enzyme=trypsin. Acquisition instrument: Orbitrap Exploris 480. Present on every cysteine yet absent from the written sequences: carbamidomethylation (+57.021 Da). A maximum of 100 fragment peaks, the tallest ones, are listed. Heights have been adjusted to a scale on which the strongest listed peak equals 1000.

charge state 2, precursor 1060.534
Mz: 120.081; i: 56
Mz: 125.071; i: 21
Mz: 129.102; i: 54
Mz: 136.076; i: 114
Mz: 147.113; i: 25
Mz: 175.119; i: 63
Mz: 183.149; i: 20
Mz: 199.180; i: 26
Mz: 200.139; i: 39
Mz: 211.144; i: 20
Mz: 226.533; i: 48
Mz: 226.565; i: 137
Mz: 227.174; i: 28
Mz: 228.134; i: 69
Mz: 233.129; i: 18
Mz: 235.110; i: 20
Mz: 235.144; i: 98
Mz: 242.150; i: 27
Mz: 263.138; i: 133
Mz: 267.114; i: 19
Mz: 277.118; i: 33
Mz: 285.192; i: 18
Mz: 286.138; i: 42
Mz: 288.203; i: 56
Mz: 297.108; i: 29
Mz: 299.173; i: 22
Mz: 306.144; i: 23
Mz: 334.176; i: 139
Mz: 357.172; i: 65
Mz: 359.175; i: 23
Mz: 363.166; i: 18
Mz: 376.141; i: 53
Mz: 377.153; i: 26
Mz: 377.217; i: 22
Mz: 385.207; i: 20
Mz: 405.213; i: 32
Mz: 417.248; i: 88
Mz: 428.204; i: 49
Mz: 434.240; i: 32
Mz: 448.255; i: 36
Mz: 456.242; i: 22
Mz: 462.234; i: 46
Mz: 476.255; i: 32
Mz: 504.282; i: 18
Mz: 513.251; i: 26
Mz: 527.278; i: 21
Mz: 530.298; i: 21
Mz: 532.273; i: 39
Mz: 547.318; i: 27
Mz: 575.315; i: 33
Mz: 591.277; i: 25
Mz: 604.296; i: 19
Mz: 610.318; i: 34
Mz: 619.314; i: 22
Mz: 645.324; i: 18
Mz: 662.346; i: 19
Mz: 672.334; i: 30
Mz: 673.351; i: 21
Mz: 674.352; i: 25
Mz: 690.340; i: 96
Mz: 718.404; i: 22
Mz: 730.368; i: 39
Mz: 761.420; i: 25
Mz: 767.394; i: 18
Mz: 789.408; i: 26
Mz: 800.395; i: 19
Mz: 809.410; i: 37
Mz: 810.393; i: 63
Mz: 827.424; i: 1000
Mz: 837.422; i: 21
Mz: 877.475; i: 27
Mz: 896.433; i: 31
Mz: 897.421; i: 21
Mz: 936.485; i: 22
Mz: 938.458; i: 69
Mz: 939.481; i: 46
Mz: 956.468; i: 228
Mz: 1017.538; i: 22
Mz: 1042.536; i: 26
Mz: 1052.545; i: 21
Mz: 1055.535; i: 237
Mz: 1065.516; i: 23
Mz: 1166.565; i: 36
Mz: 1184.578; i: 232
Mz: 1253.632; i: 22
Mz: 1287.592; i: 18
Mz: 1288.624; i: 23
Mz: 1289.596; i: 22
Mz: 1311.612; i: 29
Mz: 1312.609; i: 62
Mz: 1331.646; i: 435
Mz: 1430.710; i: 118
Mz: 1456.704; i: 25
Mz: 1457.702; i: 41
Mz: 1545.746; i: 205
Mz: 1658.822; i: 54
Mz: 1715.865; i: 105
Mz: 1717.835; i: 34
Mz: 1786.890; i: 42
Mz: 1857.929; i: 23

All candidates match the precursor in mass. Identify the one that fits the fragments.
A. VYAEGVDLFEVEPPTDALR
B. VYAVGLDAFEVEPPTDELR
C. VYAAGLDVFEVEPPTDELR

Answer: C
Totals of matched b and y ions: 9 for A, 17 for B and 25 for C.

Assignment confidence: high
Peak labels: 175.119 -> y1; 288.203 -> y2; 417.248 -> y3; 532.273 -> y4; 730.368 -> y6; 827.424 -> y7; 956.468 -> y8; 1055.535 -> y9; 1184.578 -> y10; 1331.646 -> y11; 1430.710 -> y12; 1545.746 -> y13; 1658.822 -> y14; 1715.865 -> y15; 1786.890 -> y16; 1857.929 -> y17; 263.138 -> b2; 334.176 -> b3; 405.213 -> b4; 462.234 -> b5; 575.315 -> b6; 690.340 -> b7; 789.408 -> b8; 936.485 -> b9; 1065.516 -> b10; 809.410 -> y7-18; 810.393 -> y7-17; 938.458 -> y8-18; 1166.565 -> y10-18; 672.334 -> b7-18; 235.144 -> a2; 377.217 -> a4; 434.240 -> a5; 662.346 -> a7; 761.420 -> a8; 242.150 -> internal-AGL; 277.118 -> internal-FE; 286.138 -> internal-GLD; 306.144 -> internal-YAA; 363.166 -> internal-YAAG; 385.207 -> internal-GLDV; 120.081 -> immonium F; 136.076 -> immonium Y